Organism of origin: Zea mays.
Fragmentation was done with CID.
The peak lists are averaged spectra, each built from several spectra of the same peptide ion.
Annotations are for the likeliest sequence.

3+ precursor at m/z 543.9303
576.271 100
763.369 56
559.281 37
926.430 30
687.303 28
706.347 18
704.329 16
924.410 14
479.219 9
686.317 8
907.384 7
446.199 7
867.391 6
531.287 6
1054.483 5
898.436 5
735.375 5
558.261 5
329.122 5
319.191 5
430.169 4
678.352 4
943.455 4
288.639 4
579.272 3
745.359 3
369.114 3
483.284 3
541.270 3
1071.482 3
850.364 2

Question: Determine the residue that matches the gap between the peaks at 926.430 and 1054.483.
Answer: The distance between the peaks is 128.053, which fits the residue mass of glutamine (Q), 128.059.

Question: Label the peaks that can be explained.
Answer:
319.191  y3 +ATK
479.219  y4 +C[Carbamidomethyl]
576.271  y5 +P
288.639  y5 2+
704.329  y6 +Q
867.391  y7 +Y
924.410  y8 +G
1071.482  y9 +F
446.199  b4
559.281  b5 +L
706.347  b6 +F
763.369  b7 +G
926.430  b8 +Y
1054.483  b9 +Q
558.261  y5-H2O
686.317  y6-H2O
687.303  y6-NH3
850.364  y7-NH3
907.384  y8-NH3
541.270  b5-H2O
745.359  b7-H2O
531.287  a5
678.352  a6
735.375  a7
898.436  a8
329.122  int PC[Carbamidomethyl]A
430.169  int PC[Carbamidomethyl]AT

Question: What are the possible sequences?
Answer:
1. KGEMLFGYQPC[Carbamidomethyl]ATK [0.99]

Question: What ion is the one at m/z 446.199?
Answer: The m/z 446.199 peak is b4, meaning the first 4 residues (KGEM), charge 1+.

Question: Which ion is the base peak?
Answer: The identity of the m/z 576.271 peak is y5: the last 5 residues (PCATK), charge 1+.